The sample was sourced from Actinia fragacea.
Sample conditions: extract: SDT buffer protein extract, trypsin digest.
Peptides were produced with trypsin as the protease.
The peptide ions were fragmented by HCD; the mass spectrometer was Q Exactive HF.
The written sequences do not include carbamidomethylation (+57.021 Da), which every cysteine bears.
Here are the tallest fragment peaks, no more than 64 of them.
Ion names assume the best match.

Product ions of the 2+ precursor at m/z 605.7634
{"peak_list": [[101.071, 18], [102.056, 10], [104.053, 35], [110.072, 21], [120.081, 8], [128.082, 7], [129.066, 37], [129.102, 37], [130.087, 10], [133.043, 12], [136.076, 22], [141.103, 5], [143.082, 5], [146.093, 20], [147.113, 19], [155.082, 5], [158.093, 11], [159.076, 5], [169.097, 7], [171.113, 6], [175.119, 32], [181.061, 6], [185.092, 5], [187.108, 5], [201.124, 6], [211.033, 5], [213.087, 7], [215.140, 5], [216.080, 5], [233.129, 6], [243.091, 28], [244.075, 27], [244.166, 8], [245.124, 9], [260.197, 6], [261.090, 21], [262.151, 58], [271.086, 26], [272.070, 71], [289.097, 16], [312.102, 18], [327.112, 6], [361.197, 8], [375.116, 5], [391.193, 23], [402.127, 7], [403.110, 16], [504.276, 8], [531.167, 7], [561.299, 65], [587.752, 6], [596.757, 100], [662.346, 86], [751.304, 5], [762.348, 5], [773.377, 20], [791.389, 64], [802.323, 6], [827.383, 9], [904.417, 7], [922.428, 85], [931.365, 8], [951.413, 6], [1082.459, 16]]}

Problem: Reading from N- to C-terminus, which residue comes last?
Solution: Arginine, written R.

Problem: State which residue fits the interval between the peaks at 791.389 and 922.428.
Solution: The spacing of 131.039 matches methionine (M), whose residue mass is 131.040.

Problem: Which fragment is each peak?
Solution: 101.071 is a1; 102.056 is E immonium; 104.053 is M immonium; 133.043 is C(cam) immonium; 158.093 is y1-NH3; 159.076 is TG internal; 171.113 is GL internal; 175.119 is y1; 245.124 is y2-NH3; 261.090 is ME internal; 262.151 is y2; 271.086 is b2-H2O; 272.070 is b2-NH3; 289.097 is b2; 391.193 is y3; 402.127 is b3-H2O; 403.110 is b3-NH3; 504.276 is y4; 531.167 is b4-H2O; 561.299 is y5; 596.757 is precursor-H2O(2+); 662.346 is y6; 773.377 is y7-H2O; 791.389 is y7; 802.323 is b7-H2O; 904.417 is y8-H2O; 922.428 is y8; 931.365 is b8-H2O; 1082.459 is y9

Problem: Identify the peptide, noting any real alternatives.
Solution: QCMETGLESR (99%)

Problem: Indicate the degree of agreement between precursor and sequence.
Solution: With a calculated m/z of 605.7632, the error comes to +0.4 ppm.

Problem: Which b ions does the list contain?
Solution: b2.

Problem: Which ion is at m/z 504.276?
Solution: m/z: 504.276 | Ion: y4 | Description: the last 4 residues (LESR), charge 1+